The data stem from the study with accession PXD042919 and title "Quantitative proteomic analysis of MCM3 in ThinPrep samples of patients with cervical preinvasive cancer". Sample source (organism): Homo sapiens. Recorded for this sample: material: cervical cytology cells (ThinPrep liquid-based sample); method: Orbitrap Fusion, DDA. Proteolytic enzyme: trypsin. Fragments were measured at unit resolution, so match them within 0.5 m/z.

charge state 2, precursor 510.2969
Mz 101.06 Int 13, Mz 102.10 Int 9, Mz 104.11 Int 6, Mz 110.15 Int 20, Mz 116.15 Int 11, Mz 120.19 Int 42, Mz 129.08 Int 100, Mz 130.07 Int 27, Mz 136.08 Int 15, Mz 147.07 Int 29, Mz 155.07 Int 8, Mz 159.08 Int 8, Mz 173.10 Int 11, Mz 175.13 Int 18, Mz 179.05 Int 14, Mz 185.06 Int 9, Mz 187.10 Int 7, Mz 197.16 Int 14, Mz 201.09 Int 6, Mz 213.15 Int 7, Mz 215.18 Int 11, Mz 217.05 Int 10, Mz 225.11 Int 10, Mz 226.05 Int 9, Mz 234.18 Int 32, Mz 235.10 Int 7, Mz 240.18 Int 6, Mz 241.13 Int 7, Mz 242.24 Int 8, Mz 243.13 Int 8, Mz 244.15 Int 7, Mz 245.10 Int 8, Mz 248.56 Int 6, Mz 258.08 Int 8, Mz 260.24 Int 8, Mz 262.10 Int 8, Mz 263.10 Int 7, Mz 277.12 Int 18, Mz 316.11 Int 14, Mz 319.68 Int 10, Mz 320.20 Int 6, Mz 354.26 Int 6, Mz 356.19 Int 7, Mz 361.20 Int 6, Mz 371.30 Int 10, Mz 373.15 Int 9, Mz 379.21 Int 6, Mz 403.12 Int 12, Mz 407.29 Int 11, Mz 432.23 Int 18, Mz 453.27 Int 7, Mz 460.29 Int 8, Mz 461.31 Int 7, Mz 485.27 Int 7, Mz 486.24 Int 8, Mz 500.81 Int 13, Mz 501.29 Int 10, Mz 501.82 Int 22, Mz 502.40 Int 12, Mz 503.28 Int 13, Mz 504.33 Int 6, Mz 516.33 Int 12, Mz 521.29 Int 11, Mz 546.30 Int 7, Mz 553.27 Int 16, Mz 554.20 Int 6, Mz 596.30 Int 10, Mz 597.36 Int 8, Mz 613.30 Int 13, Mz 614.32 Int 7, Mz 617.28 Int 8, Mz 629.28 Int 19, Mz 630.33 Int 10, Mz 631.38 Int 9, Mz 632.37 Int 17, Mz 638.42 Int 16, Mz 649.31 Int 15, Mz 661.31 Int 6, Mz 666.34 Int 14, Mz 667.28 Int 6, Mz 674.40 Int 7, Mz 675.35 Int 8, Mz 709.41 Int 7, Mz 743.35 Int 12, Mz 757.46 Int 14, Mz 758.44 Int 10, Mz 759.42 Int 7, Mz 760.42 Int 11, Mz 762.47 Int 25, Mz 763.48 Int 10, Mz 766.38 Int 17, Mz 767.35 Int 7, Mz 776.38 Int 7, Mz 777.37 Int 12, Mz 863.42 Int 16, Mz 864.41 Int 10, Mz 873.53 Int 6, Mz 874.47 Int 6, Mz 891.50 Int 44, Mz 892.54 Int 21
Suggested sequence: KELQNFLK
Assignment confidence: 99%
Molecular formula: C47H78N12O13
Calculated monoisotopic mass: 1018.5811 Da
Precursor mass error: -1.8 ppm
Matched intensity: 36%
From protein: 1-phosphatidylinositol 4,5-bisphosphate phosphodiesterase delta-1 (PLCD1, P51178)
Protein positions: 163-170
Protein's organism: Homo sapiens
Observed mass: 1018.579 Da
Fragment annotation: 101.06 [a1], 120.19 [imm(F)], 129.08 [y1-H2O], 147.07 [y1], 240.18 [b2-H2O], 241.13 [b2-NH3], 242.24 [y2-H2O], 258.08 [b2], 260.24 [y2], 354.26 [b3-NH3], 371.30 [b3], 407.29 [y3], 501.29 [precursor-H2O^2], 521.29 [y4], 596.30 [b5-NH3], 613.30 [b5], 614.32 [b5+i], 632.37 [y5-NH3], 649.31 [y5], 743.35 [b6-NH3], 760.42 [b6], 762.47 [y6], 763.48 [y6+i], 891.50 [y7], 892.54 [y7+i]